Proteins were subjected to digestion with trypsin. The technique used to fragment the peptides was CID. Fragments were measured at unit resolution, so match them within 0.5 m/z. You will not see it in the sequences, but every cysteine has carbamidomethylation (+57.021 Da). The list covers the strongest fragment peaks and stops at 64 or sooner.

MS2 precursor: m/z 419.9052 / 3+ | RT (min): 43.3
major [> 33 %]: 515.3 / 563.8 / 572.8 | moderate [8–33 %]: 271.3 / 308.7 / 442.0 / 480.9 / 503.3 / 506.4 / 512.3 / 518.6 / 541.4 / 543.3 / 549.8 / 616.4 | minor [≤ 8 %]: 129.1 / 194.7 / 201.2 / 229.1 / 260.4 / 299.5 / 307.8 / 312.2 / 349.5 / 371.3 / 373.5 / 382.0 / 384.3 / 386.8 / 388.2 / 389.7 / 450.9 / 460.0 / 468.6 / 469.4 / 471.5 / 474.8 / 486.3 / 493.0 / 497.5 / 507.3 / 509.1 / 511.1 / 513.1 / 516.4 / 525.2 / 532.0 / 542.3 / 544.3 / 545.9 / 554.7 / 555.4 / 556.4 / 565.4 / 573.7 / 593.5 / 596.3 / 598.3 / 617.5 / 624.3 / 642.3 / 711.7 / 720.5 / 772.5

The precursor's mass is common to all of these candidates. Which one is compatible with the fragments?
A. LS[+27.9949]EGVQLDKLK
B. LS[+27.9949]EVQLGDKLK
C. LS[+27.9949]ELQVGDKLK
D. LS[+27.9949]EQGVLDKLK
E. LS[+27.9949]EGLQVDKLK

Best fit: D

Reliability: 0.85
Peaks accounted for: 129.1 [y1-18], 201.2 [a2], 229.1 [b2], 308.7 [y5^2], 371.3 [y3-17], 386.8 [y7^2], 388.2 [y3], 450.9 [y8^2], 503.3 [y4], 506.4 [y9-18^2], 515.3 [y9^2], 525.2 [b5-18], 543.3 [b5], 544.3 [b5 isotope], 563.8 [y10-18^2], 572.8 [y10^2], 616.4 [y5], 617.5 [y5 isotope], 624.3 [b6-18], 642.3 [b6], 772.5 [y7]